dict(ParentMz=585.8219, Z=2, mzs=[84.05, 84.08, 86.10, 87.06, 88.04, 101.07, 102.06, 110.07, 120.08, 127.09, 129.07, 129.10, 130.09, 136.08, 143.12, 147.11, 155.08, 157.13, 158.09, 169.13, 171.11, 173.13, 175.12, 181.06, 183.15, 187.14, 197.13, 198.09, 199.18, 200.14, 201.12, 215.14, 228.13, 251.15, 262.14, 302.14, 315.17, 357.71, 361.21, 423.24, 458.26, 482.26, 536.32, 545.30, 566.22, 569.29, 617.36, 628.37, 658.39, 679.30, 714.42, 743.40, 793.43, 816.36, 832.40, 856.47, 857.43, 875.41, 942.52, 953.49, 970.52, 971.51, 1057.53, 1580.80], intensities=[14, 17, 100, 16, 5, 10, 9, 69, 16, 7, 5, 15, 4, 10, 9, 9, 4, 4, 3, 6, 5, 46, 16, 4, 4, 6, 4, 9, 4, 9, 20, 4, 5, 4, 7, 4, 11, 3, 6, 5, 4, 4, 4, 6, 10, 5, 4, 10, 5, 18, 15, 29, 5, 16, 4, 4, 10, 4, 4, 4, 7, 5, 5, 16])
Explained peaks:
  147.11 y1
  262.14 y2
  361.21 y3
  628.37 y6
  743.40 y7
  970.52 y9
  201.12 b2
  315.17 b3
  129.10 y1-18
  130.09 y1-17
  953.49 y9-17
  173.13 a2
  84.08 K-17 immonium
  86.10 L/I immonium
  87.06 N immonium
  88.04 D immonium
Ranked matches:
#1 SLNLN[Deamidated]GPIVDK (prob. 99%)
PTMs: deamidation on N5; Molecular formula: C51H87N13O18; Calculated monoisotopic mass: 1169.6292 Da; Error: +0.0 ppm; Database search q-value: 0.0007; Observed mass: 1169.629 Da; Stretches of unproven order: S1-L2, G6-I8

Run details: The biological source of the sample is Enterobacter cloacae. The sample: strain: ATCC 23355; material: cell lysate; extract: streptavidin enrichment of click-labelled proteins. Digested with trypsin. The data come from Q Exactive Plus. Peaks come from MaxQuant's processed lists, in which most multiply charged fragments are given as 1+.